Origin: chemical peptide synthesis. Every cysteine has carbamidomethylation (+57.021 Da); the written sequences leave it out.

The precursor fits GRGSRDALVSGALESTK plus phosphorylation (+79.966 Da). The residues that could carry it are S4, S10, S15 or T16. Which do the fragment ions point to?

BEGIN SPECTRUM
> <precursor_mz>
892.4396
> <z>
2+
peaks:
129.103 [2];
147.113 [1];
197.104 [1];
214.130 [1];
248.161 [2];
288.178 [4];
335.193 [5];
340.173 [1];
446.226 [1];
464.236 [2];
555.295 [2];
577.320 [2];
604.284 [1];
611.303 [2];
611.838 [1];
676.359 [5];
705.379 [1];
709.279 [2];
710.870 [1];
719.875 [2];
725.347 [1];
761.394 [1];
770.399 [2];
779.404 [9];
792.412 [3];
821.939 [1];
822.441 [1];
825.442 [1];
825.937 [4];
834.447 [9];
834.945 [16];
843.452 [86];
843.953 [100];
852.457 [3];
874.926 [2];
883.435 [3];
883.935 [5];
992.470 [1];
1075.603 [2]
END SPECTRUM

site: S4 | peptide: GRGS[+79.9663]RDALVSGALESTK. It is S4, and not S10, that fits b6 at 709.279, y8 at 792.412 and y11 at 1075.603. Localization to S4 is in line with y3 at 335.193, y4 at 464.236 and y8 at 792.412; localization to S15 is not. Supporting ion data: y3 at 335.193, y4 at 464.236 and y8 at 792.412. Fit: S4, not T16.

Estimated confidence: 0.99
Fragment annotation: precursor-H3PO4++ isotope (843.953); precursor-H3PO4++ (843.452); precursor-NH3++ (883.935); y3 (335.193); b14-H3PO4++ (676.359); precursor-H2O++ (883.435); y8 (792.412); y4 (464.236); b6 (709.279); b16-H3PO4++ (770.399); y5 (577.320); b15-H3PO4++ (719.875); y2 (248.161); y11 (1075.603); b6-H3PO4 (611.303); y1-H2O (129.103); b12-H3PO4++ (555.295); b14++ (725.347); b12++ (604.284); b13-H3PO4++ (611.838); y1 (147.113); y7 (705.379); b2 (214.130); b9 (992.470); b4-H3PO4 (340.173); y4-H2O (446.226); b2-NH3 (197.104)